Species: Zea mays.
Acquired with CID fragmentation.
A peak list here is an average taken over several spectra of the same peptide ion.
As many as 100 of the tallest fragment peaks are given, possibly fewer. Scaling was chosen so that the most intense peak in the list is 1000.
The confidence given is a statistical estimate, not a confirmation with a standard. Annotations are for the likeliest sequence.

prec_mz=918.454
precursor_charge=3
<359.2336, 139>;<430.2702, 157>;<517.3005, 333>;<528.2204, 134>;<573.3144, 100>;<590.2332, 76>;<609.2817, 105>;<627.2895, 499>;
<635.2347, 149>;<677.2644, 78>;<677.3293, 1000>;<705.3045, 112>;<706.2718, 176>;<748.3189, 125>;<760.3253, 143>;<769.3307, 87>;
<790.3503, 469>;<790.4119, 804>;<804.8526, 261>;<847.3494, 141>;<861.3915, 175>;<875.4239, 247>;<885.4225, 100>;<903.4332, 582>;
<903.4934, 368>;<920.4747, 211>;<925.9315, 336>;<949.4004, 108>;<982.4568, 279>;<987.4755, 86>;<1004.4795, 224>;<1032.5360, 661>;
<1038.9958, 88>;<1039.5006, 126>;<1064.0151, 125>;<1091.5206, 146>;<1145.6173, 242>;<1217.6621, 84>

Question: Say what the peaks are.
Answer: y3 at 359.2336 | y4 at 430.2702 | y5 at 517.3005 | y6 at 677.3293 | y7 at 790.4119 | y8 at 903.4934 | y9 at 1032.5360 | y10 at 1145.6173 | y10++ at 573.3144 | y16++ at 875.4239 | y19++ at 1064.0151 | b5 at 528.2204 | b6 at 627.2895 | b7 at 790.3503 | b8 at 903.4332 | b9 at 1004.4795 | b6-H2O at 609.2817 | b8-H2O at 885.4225 | internal PDDVY at 590.2332

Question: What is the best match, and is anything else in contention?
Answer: {"LSPDDVYLTSGC[Carbamidomethyl]TQAIEILC[Carbamidomethyl]SALAR": "99%"}

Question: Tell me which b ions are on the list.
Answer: b5, b6, b7, b8 and b9.

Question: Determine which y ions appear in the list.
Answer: y3, y4, y5, y6, y7, y8, y9, y10, y16 and y19.

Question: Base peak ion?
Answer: What appears at m/z 677.3293 is y6, namely the last 6 residues (CSALAR), charge 1+.